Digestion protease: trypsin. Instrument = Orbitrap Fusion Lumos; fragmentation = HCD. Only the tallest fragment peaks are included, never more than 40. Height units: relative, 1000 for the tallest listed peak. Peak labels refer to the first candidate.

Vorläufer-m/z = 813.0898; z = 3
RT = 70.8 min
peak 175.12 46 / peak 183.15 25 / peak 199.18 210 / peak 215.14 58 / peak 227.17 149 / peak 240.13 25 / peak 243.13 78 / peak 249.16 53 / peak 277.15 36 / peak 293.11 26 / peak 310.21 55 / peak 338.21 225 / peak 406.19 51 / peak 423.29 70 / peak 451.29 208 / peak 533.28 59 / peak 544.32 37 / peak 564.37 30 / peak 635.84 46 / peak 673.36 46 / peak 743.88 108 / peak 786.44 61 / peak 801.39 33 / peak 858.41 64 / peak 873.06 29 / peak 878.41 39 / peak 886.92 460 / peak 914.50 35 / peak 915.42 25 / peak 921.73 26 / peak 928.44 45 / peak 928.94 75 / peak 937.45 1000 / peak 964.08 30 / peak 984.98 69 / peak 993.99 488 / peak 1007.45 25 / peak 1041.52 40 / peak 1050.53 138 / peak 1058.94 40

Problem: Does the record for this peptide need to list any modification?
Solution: Yes, the peptide is modified: cyclisation to pyroglutamate on the N-terminus.

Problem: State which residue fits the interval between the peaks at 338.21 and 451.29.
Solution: The gap equals 113.08 and corresponds to leucine or isoleucine (L/I), which has a residue mass of 113.08.

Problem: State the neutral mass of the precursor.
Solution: A neutral mass of 2436.248 Da follows from (m/z − 1.00728) × 3.

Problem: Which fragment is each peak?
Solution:
ion	m/z
y1	175.12
y4	544.32
y5	673.36
y6	786.44
y7	914.50
y10^2	635.84
y12^2	743.88
y13^2	801.39
y14^2	858.41
y15^2	886.92
y16^2	937.45
y17^2	993.99
y18^2	1050.53
b3	338.21
b4	451.29
b5	564.37
y15-NH3^2	878.41
y16-H2O^2	928.44
y16-NH3^2	928.94
y17-H2O^2	984.98
y18-H2O^2	1041.52
a3	310.21
a4	423.29
II-CO internal	199.18
LT internal	215.14
II internal	227.17
IE internal	243.13

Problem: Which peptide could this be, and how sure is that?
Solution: (pyro)-QIILLTGNDSEREAQIEQQLR
Match probability: 99%
Close rivals: none found

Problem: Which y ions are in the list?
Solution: y1, y4, y5, y6, y7, y10, y12, y13, y14, y15, y16, y17 and y18.

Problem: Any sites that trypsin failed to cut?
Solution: Number missed: 1, directly after R12.